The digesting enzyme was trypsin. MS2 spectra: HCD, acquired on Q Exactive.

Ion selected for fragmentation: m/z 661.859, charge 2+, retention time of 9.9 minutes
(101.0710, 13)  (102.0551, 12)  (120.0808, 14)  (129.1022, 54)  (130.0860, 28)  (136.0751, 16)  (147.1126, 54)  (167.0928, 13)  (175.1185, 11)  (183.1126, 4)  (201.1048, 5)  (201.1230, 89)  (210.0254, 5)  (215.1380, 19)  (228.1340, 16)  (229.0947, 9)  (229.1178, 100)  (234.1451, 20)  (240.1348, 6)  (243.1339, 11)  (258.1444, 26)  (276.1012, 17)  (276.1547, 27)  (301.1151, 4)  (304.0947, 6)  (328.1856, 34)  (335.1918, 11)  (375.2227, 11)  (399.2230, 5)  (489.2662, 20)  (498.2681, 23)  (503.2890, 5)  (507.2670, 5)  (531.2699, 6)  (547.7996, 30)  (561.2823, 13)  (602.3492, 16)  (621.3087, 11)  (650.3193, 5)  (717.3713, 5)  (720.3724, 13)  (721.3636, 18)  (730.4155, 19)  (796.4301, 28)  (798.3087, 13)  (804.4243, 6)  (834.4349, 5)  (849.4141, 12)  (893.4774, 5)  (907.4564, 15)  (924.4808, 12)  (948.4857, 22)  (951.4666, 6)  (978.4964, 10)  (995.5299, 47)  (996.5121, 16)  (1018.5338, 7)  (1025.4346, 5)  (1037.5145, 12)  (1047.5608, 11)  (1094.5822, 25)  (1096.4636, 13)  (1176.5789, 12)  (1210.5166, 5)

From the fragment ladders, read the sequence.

A precursor at m/z 661.859 with charge 2+ means a neutral mass of 1321.703 Da.

y ions: C-terminus first, starting mass water plus a proton (19.018):
y1 147.1126: +128.0948 = K
y2 276.1547: +129.0421 = E
y3 375.2227: +99.0680 = V
y4 489.2662: +114.0435 = N
y5 602.3492: +113.0830 = L/I
y6 796.4301: +194.0809 = H(+57.02)
y7 924.4808: +128.0507 = Q
y8 995.5299: +71.0491 = A
y9 1094.5822: +99.0523 = V
What remains between the final y ion and the whole peptide (MH+)? 228.13 = possibly D + L/I, or E + V (order not shown)

From the N-terminus, the b series, with one proton (1.007) as its origin:
b2 229.1178: +228.1105 = possibly D + L/I, or E + V, or M + P (order not shown)
b3 328.1856: +99.0678 = V
b4 399.2230: +71.0374 = A
b ion 721.3636: +322.1406 = an unresolved gap
b ion 948.4857: +227.1221 = possibly A + R, or L/I + N, or Q + V (order not shown)
b ion 1047.5608: +99.0751 = V
From the last b ion to the whole peptide (MH+, less water): 257.14 = possibly E + K, or R + T (order not shown)

The steps fix [228.1105]VAQH(cam)LNVEK, where a mass stands for residues that they leave open. L stands for leucine or isoleucine, which have the same mass.

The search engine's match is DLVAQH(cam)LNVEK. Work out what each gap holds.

Gap 228.1105 -> DL (228.111)
The peptide's calculated mass is 1321.699 Da.

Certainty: strong
Peak assignments:
b(2)	229.12
a(2)	201.12
y(1)	147.11
y(1)-H2O	129.10
y(8)	995.53
b(3)	328.19
y(9)++	547.80
y(1)-NH3	130.09
y(6)	796.43
y(2)	276.15
y(2)-H2O	258.14
y(9)	1094.58
y(8)++	498.27
b(8)	948.49
y(4)	489.27
b(6)	721.36
y(5)	602.35
LN internal	228.13
y(7)-NH3	907.46
Q immonium	101.07
E immonium	102.06
y(7)	924.48
y(3)	375.22
b(9)	1047.56
y(8)-NH3	978.50
b(4)	399.22
AQH(cam)L internal	507.27